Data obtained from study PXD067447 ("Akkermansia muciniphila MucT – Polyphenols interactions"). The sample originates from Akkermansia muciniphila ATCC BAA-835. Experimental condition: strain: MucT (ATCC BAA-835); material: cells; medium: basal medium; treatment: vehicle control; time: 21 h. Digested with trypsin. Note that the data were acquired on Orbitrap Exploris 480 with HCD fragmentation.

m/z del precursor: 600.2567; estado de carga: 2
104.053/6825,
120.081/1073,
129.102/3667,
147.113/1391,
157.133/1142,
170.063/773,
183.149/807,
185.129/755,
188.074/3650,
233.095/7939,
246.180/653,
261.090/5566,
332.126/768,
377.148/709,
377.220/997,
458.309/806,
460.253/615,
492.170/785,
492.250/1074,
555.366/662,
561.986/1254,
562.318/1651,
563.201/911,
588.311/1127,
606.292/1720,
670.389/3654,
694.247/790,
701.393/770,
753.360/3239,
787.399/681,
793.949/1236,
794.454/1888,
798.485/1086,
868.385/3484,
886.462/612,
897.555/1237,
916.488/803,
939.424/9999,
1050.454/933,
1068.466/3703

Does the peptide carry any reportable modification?
No.

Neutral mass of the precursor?
In daltons, 1198.499, from (m/z − 1.00728) × 2.

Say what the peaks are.
104.05 = imm. M, 120.08 = imm. F, 129.10 = y1-H2O, 147.11 = y1, 233.10 = a2, 246.18 = y2, 261.09 = b2, 332.13 = b3, 377.22 = y3, 492.17 = int. DFND, 492.25 = y4, 606.29 = y5, 753.36 = y6, 868.39 = y7, 939.42 = y8, 1050.45 = y9-H2O, 1068.47 = y9

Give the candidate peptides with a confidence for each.
MEADFNDMVK (prob. 99%)
Apparently also in the isolation window: IADLNKQVSQLQGEVR, 3+, precursor 600.00. Ions: 185.13 = b2, 460.25 = y4, 588.31 = y5, 701.39 = y6, 916.49 = y8